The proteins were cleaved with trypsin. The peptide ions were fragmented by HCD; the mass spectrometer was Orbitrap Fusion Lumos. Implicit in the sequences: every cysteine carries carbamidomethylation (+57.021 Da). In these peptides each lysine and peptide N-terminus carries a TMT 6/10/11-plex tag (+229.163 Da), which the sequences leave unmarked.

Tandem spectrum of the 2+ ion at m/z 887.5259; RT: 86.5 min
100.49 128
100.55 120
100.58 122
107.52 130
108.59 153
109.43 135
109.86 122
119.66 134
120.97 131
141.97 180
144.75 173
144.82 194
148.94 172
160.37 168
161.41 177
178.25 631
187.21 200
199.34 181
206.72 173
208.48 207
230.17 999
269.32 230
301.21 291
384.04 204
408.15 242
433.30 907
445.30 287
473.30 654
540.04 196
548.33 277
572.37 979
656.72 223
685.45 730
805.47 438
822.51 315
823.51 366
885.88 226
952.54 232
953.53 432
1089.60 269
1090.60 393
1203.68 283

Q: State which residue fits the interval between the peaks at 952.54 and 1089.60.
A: Here the gap is 137.06, a match for histidine (H) with its residue mass of 137.06.

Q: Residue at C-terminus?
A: The residue is lysine (K).

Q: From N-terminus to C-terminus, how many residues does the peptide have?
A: Peptide length = 13 residues.

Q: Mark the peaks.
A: 230.17 -> intact tag; 301.21 -> b1; 433.30 -> y2; 445.30 -> a3; 473.30 -> b3; 548.33 -> y3; 572.37 -> b4; 685.45 -> b5; 805.47 -> y6; 822.51 -> b6; 952.54 -> y7; 1089.60 -> y8

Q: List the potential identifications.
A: ATAVLHFTGVDGK 99%

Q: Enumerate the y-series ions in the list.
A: y2, y3, y6, y7 and y8.

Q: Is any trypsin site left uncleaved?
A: No site was missed.